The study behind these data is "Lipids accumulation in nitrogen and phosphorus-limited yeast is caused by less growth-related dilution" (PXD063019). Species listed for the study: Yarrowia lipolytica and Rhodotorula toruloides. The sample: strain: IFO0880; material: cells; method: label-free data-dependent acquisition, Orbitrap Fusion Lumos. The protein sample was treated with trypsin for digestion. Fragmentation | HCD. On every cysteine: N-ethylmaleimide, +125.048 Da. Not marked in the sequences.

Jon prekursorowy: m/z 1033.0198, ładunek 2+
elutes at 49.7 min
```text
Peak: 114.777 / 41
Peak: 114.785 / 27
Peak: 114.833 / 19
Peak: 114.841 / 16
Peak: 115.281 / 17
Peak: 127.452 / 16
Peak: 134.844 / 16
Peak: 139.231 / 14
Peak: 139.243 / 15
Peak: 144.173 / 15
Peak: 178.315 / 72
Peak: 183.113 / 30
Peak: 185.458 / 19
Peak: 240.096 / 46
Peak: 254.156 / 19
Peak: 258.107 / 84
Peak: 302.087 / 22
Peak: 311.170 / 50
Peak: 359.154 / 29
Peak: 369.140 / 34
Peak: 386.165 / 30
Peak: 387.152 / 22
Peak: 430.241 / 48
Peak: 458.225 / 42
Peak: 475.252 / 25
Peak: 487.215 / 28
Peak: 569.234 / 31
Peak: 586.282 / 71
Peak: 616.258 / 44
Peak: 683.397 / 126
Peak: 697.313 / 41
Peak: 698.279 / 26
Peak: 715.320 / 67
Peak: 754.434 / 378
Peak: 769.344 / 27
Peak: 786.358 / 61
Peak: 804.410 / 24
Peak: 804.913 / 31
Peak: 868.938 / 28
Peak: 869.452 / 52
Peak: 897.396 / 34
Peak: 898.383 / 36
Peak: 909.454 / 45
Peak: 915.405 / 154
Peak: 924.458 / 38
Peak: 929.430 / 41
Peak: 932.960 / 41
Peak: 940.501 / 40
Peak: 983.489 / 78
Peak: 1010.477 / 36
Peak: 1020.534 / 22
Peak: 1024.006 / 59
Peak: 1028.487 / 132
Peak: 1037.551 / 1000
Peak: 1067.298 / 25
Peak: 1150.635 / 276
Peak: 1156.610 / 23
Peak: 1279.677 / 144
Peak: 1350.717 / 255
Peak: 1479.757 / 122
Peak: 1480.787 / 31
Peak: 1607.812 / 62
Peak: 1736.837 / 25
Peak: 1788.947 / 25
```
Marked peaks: 430.241 = y3+, 683.397 = y5+, 754.434 = y6+, 869.452 = y7+, 940.501 = y8+, 1037.551 = y9+, 1150.635 = y10+, 1279.677 = y11+, 1350.717 = y12+, 1479.757 = y13+, 1607.812 = y14+, 804.410 = y14++, 1736.837 = y15+, 868.938 = y15++, 932.960 = y16++, 983.489 = y17++, 458.225 = b4+, 586.282 = b5+, 715.320 = b6+, 786.358 = b7+, 915.405 = b8+, 1028.487 = b9+, 1020.534 = y9-NH3+, 924.458 = y16-NH3++, 183.113 = b2-H2O+, 311.170 = b3-H2O+, 697.313 = b6-H2O+, 769.344 = b7-NH3+, 897.396 = b8-H2O+, 898.383 = b8-NH3+, 1010.477 = b9-H2O+, 1024.006 = precursor-H2O++, 240.096 = int(QE-H2O), 258.107 = int(QE), 359.154 = int(TQE), 369.140 = int(EQE-H2O), 386.165 = int(QEQ), 387.152 = int(EQE), 487.215 = int(TQEQ), 804.913 = y14++ iso1
Putative IDs:
- VTQEQEAELPADAPRPWK, probability 99%
Modifications: none; Elemental formula: C91H141N25O30; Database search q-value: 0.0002; Taxon: Rhodotorula toruloides; Neutral mass: 2064.025 Da; Order not shown by the fragments: P14-R15, P16-K18